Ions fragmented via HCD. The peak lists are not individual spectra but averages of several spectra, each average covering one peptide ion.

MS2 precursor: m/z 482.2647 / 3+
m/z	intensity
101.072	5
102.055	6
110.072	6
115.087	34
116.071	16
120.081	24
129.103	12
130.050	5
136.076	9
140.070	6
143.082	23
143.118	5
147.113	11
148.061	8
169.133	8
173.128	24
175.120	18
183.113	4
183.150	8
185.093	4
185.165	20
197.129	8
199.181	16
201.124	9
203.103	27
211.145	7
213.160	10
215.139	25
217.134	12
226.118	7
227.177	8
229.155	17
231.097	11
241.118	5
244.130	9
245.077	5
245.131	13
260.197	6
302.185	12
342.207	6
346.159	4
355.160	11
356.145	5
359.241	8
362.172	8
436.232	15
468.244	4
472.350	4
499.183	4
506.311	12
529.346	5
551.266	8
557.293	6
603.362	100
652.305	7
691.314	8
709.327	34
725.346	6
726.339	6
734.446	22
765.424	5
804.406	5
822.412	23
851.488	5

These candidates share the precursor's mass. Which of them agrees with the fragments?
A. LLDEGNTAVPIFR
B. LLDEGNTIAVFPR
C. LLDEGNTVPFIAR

The answer is LLDEGNTVPFIAR, option C.

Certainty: 99%
Ion assignments:
- 603.362: y(5)
- 120.081: immonium F
- 175.120: y(1)
- 199.181: a(2)
- 302.185: y(5)^2
- 506.311: y(4)
- 359.241: y(3)
- 227.177: b(2)
- 725.346: b(7)-H2O
- 342.207: b(3)
- 102.055: immonium E
- 726.339: b(7)-NH3